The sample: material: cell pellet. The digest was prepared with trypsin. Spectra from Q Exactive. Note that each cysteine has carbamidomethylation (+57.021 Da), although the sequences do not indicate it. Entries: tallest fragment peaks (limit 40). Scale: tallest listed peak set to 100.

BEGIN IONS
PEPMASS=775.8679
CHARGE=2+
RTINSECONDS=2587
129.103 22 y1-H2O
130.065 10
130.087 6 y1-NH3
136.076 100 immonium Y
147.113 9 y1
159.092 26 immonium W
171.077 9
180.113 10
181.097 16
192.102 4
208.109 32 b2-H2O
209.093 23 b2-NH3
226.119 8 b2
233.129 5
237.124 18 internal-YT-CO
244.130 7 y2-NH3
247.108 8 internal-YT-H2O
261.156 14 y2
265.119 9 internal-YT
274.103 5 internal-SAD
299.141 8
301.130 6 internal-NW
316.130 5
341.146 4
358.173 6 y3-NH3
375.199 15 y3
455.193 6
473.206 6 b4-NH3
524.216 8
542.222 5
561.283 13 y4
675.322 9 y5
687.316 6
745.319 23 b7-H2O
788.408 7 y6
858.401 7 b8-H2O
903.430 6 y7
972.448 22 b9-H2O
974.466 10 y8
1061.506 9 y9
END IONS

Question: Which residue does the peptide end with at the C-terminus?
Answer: Lysine, K.

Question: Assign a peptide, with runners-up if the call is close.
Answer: QPYTSADLNWNNK
Estimated confidence: confident, 99%

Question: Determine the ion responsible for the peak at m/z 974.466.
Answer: The annotation at m/z 974.466 is y8, which stands for the last 8 residues (ADLNWNNK), charge 1+.

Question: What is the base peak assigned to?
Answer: m/z 136.076 corresponds to immonium Y, i.e. the immonium ion of tyrosine.

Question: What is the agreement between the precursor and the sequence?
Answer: The error is +3.3 ppm, given a calculated m/z of 775.8653.